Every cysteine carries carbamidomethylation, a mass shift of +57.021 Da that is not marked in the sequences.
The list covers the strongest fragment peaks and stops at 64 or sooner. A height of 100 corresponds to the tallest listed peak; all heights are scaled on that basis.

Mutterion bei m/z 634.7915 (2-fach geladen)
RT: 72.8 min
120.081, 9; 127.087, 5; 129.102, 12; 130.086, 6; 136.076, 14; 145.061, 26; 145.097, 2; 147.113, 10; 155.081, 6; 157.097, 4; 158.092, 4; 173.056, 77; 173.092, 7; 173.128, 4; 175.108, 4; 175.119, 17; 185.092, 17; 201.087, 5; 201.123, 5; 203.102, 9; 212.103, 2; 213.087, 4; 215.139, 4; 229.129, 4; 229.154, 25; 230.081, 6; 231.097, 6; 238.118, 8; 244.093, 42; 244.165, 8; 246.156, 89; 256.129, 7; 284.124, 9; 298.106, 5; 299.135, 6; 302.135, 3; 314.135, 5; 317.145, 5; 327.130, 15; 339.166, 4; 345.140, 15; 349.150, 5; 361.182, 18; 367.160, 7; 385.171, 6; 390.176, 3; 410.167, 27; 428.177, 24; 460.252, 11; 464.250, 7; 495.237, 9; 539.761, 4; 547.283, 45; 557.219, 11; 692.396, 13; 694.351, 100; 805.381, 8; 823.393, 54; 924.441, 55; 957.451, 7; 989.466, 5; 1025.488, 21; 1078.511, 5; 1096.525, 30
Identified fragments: 175.119 -> y1 +R, 246.156 -> y2 +A, 361.182 -> y3 +D, 460.252 -> y4 +V, 547.283 -> y5 +S, 694.351 -> y6 +F, 823.393 -> y7 +E, 924.441 -> y8 +T, 1025.488 -> y9 +T, 1096.525 -> y10 +A, 173.056 -> b1 +(carb)-E, 244.093 -> b2 +A, 345.140 -> b3 +T, 158.092 -> y1-NH3, 229.129 -> y2-NH3, 339.166 -> y6-NH3++, 805.381 -> y7-H2O, 1078.511 -> y10-H2O, 539.761 -> y10-H2O++, 327.130 -> b3-H2O, 428.177 -> b4-H2O, 557.219 -> b5-H2O, 145.061 -> a1, 317.145 -> a3, 145.097 -> int(AT-CO), 155.081 -> int(AT-H2O), 173.092 -> int(AT), 175.108 -> int(TT-CO), 185.092 -> int(TT-H2O), 203.102 -> int(TT), 213.087 -> int(TE-H2O), 231.097 -> int(TE), 284.124 -> int(SVD-H2O), 302.135 -> int(SVD), 120.081 -> Imm-F
Putative IDs: {"(carb)-EATTEFSVDAR": 0.90}
Mods: carbamylation on the N-terminus
Formula: C52H81N15O22
Calculated monoisotopic mass: 1267.5681 Da
Precursor mass error: +0.3 ppm
Protein match: Filamin-A (FLNA, P21333)

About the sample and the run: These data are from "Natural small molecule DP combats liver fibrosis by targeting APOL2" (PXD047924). Sample source (organism): Homo sapiens. Conditions of this sample: strain: LX-2; material: hepatic stellate cells (live-cell labeling); comparison: 10 µM DP-PT probe versus no-probe control. The protease here was trypsin. Acquisition: HCD on Q Exactive.